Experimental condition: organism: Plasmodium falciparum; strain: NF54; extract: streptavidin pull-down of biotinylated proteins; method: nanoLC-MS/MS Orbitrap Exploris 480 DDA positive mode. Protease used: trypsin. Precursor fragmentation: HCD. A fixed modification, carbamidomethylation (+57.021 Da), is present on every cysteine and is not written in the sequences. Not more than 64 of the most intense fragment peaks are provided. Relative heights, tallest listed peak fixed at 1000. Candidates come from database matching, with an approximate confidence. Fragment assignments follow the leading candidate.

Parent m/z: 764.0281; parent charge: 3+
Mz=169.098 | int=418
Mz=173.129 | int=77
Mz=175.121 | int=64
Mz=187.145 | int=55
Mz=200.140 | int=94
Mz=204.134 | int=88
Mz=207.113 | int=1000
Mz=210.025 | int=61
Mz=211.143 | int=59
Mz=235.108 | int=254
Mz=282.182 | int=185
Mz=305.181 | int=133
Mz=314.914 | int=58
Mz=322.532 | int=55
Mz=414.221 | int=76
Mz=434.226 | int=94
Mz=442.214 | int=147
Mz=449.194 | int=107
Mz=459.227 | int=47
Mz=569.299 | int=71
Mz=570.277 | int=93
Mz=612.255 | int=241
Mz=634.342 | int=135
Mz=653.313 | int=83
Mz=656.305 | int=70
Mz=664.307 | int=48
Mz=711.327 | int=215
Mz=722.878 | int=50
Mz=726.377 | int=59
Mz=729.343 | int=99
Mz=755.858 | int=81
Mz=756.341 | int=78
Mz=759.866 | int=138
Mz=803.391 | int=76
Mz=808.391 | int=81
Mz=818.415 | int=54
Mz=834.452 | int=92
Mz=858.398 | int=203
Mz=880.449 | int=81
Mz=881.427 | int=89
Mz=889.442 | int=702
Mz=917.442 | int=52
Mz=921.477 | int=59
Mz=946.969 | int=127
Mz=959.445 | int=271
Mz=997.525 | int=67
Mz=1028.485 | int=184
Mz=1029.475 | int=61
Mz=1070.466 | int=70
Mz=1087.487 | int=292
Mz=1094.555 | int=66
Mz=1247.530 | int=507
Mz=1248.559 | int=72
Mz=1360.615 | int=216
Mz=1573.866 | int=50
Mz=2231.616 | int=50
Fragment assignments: 204.134 [y2 +GK], 305.181 [y3 +T], 434.226 [y4 +E], 634.342 [y6 +SI], 834.452 [y8 +SL], 997.525 [y9 +Y], 726.377 [y13²⁺], 889.442 [y16²⁺ +PND], 1028.485 [y18²⁺ +YD], 235.108 [b2 +SF], 880.449 [y16-H2O²⁺], 207.113 [a2]
Possible sequences:
1. SFYDPNDRNSPYSLSIETGK	99%
PTMs: none
Theoretical neutral mass: 2289.0550 Da
Mass error: +3.3 ppm
Matched intensity: 36%
Bond coverage: 9 of 19
Order taken from the database: S1-F2, Y3-D4, P5-D7, R8-P11, S13-L14, S15-I16, G19-K20